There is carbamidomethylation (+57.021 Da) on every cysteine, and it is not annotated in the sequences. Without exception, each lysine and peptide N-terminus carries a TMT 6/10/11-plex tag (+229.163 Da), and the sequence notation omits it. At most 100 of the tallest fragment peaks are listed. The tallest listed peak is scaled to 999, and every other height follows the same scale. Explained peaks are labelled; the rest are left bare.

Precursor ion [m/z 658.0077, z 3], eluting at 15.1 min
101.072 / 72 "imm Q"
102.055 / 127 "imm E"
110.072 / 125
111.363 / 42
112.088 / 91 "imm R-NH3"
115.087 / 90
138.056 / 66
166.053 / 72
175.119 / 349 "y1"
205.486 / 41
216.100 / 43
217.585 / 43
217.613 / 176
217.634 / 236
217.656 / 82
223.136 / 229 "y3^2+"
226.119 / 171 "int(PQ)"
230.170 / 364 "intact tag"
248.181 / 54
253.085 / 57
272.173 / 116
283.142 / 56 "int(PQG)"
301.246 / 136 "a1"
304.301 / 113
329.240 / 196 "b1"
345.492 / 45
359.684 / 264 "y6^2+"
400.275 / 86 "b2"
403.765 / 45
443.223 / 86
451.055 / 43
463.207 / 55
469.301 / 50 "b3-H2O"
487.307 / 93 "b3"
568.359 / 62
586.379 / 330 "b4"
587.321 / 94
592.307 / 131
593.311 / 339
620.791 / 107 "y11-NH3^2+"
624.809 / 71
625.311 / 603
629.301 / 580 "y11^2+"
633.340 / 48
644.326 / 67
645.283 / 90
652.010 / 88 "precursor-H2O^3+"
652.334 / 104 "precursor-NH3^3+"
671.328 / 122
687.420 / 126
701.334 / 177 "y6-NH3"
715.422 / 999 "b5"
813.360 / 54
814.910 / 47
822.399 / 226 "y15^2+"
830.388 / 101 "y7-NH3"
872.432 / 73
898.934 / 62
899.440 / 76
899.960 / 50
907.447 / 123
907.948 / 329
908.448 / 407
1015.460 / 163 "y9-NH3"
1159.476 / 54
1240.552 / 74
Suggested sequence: VASVEPQGQEGSENRR 99%
PTMs: only the fixed ones; Theoretical neutral mass: 1970.9973 Da; Backbone bonds with an ion: 8 of 15; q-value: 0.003; Taxon: Rattus norvegicus

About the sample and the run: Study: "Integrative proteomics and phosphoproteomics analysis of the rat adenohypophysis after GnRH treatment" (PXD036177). organism=Rattus norvegicus. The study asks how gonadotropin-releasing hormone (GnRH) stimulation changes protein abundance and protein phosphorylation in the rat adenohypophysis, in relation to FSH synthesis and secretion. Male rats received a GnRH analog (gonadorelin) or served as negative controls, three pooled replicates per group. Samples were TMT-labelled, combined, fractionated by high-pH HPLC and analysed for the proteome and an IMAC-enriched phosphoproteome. Conditions of this sample: material: adenohypophysis; multiplexed conditions: negative control and GnRH (gonadorelin) treated. Proteins were digested with trypsin. Acquisition details: instrument Q Exactive HF, fragmentation HCD.